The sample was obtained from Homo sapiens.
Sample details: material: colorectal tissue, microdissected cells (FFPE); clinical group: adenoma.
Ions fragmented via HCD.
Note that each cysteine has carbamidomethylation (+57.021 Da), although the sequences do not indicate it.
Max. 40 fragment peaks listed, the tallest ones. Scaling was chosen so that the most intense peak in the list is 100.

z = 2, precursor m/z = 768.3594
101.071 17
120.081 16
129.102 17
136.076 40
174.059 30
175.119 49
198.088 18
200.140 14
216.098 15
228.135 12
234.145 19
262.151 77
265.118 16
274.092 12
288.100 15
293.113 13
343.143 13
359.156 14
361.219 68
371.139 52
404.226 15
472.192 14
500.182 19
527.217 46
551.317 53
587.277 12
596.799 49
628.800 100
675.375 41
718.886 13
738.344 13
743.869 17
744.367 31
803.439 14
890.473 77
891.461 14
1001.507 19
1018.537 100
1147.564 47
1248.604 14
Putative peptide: (+42.01)-MNTEQSQNSIVSR, probability 0.99
Modifications: acetylation on the N-terminus; Molecular formula: C60H102N20O25S; Calculated monoisotopic mass: 1534.7046 Da; Error: -0.2 ppm; Share of listed intensity explained: 56%; Bond coverage: 10 of 12; Protein: SH3 domain-containing protein 19 (SH3D19, Q5HYK7); Position in protein: 4-16; Protein's organism: Homo sapiens; Observed mass: 1534.704 Da; Residues the ladder does not order: N8-I10
Fragment annotation: 101.071 = imm Q, 174.059 = b1, 175.119 = y1, 198.088 = internal-NT-H2O, 216.098 = internal-NT, 262.151 = y2, 288.100 = b2, 359.156 = internal-TEQ, 361.219 = y3, 371.139 = b3-H2O, 500.182 = b4-H2O, 675.375 = y6, 803.439 = y7, 890.473 = y8, 1001.507 = y9-NH3, 1018.537 = y9, 1147.564 = y10, 1248.604 = y11